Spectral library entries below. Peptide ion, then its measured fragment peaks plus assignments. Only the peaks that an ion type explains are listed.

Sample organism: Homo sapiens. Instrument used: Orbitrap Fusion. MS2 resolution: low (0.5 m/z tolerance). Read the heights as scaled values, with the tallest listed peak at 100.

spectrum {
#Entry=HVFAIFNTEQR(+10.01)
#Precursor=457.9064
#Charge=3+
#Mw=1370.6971
(120.2, 100) = immonium F
(167.1, 10) = y1-H2O+
(185.1, 41) = y1+
(209.1, 55) = a2+
(237.1, 57) = b2+
(295.2, 18) = y2-H2O+
(313.2, 52) = y2+
(356.2, 6) = a3+
(366.1, 37) = b3-H2O+
(367.1, 9) = b3-H2O+ iso1
(384.2, 31) = b3+
(385.2, 9) = b3+ iso1
(424.2, 8) = y3-H2O+
(427.2, 11) = a4+
(442.2, 23) = y3+
(443.3, 5) = y3+ iso1
(455.2, 89) = b4+
(525.2, 6) = y4-H2O+
(543.2, 31) = y4+
(544.2, 7) = y4+ iso1
(568.3, 25) = b5+ or y9++
(639.3, 21) = y5-H2O+
(657.3, 42) = y5+
(658.3, 11) = y5+ iso1
(786.3, 8) = y6-H2O+
(787.3, 19) = y6-NH3+
(788.3, 7) = y6-NH3+ iso1
(804.4, 12) = y6+
(805.4, 4) = y6+ iso1
}
Confidence: very strong, 99%

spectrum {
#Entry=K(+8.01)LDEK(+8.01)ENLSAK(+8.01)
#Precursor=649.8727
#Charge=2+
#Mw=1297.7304
(137.1, 100) = y1-H2O+
(155.1, 22) = y1+
(208.1, 5) = y2-H2O+
(226.2, 17) = y2+
(232.1, 9) = b2-H2O+
(250.1, 10) = b2+
(313.2, 22) = y3+
(347.2, 6) = b3-H2O+
(365.3, 11) = b3+
(426.3, 9) = y4+
(476.2, 5) = b4-H2O+
(494.2, 7) = b4+
(523.3, 6) = y5-NH3+
(525.5, 13) = y9++
(540.3, 10) = y5+
(541.1, 3) = y5+ iso1
(612.3, 5) = b5-H2O+
(630.4, 6) = b5+
(640.7, 33) = precursor-H2O++
(669.4, 16) = y6+
(670.3, 5) = y6+ iso1
(741.4, 5) = b6-H2O+
(759.5, 3) = b6+
(805.4, 11) = y7+
(806.4, 6) = y7+ iso1
(873.4, 4) = b7+
(916.5, 4) = y8-H2O+
(934.4, 18) = y8+
(935.5, 7) = y8+ iso1
(969.5, 3) = b8-NH3+
(986.5, 7) = b8+
(987.6, 5) = b8+ iso1
(1031.5, 5) = y9-H2O+
(1049.5, 46) = y9+
(1050.5, 23) = y9+ iso1
(1073.5, 5) = b9+
(1074.5, 4) = b9+ iso1
(1126.5, 4) = b10-H2O+
(1144.5, 9) = b10+
(1162.6, 23) = y10+
(1163.6, 16) = y10+ iso1
}
Confidence: very strong, 99%

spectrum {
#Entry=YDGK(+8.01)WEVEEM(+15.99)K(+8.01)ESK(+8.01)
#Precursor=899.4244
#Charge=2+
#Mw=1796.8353
(155.1, 16) = y1+
(225.1, 21) = y2-NH3+
(242.2, 100) = y2+
(279.0, 28) = b2+
(336.1, 16) = b3+
(353.1, 23) = y3-H2O+
(371.2, 46) = y3+
(454.2, 31) = b4-H2O+
(472.2, 34) = b4+
(507.2, 22) = y4+
(630.3, 26) = a5+
(640.3, 22) = b5-H2O+
(654.4, 17) = y5+
(658.3, 60) = b5+
(659.2, 20) = b5+ iso1
(759.4, 18) = a6+
(760.5, 51) = y12++
(770.3, 15) = b6-NH3+
(783.3, 23) = y6+
(787.3, 43) = b6+
(788.2, 14) = b6+ iso1
(817.9, 24) = y13++
(886.4, 21) = b7+
(890.5, 23) = precursor-H2O++
(894.4, 13) = y7-H2O+
(912.4, 47) = y7+
(1011.4, 41) = y8+
(1012.4, 15) = y8+ iso1
(1015.3, 18) = b8+
(1016.3, 14) = b8+ iso1
(1122.5, 25) = y9-H2O+
(1140.5, 59) = y9+
(1141.5, 29) = y9+ iso1
(1308.5, 17) = y10-H2O+
(1326.6, 70) = y10+
(1327.6, 38) = y10+ iso1
}
Confidence: very strong, 99%

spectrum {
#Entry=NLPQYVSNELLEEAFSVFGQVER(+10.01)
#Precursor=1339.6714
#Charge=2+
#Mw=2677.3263
(185.1, 33) = y1+
(200.2, 28) = a2+
(228.1, 15) = b2+
(314.2, 17) = y2+
(325.2, 16) = b3+
(413.2, 24) = y3+
(436.2, 9) = b4-NH3+
(453.2, 13) = b4+
(541.3, 11) = y4+
(588.4, 10) = a5+
(598.3, 61) = y5+
(616.2, 26) = b5+
(617.3, 10) = b5+ iso1
(687.3, 14) = a6+
(698.4, 12) = b6-NH3+
(715.4, 29) = b6+
(716.4, 12) = b6+ iso1
(745.4, 92) = y6+
(746.3, 29) = y6+ iso1
(802.4, 17) = b7+
(844.5, 41) = y7+
(845.4, 10) = y7+ iso1
(913.4, 9) = y8-H2O+
(914.4, 15) = y8-NH3+
(915.4, 10) = y8-NH3+ iso1
(931.4, 94) = y8+
(932.4, 46) = y8+ iso1
(1027.6, 9) = b9-H2O+
(1028.4, 13) = b9-NH3+
(1045.5, 19) = b9+
(1061.6, 9) = y9-NH3+
(1078.5, 75) = y9+
(1079.5, 42) = y9+ iso1
(1149.6, 87) = y10+
(1150.6, 50) = y10+ iso1
(1158.5, 9) = b10+
(1226.3, 46) = y21++
(1260.5, 9) = y11-H2O+
(1278.6, 80) = y11+
(1279.6, 63) = y11+ iso1
(1389.6, 11) = y12-H2O+
(1407.6, 100) = y12+
(1408.6, 71) = y12+ iso1
(1520.7, 76) = y13+
(1521.7, 86) = y13+ iso1
(1633.7, 48) = y14+
(1634.7, 57) = y14+ iso1
(1762.8, 22) = y15+
(1763.7, 22) = y15+ iso1
(1876.8, 20) = y16+
(1877.8, 22) = y16+ iso1
(1946.8, 9) = y17-NH3+
(1963.8, 55) = y17+
(1964.8, 78) = y17+ iso1
}
Confidence: very strong, 99%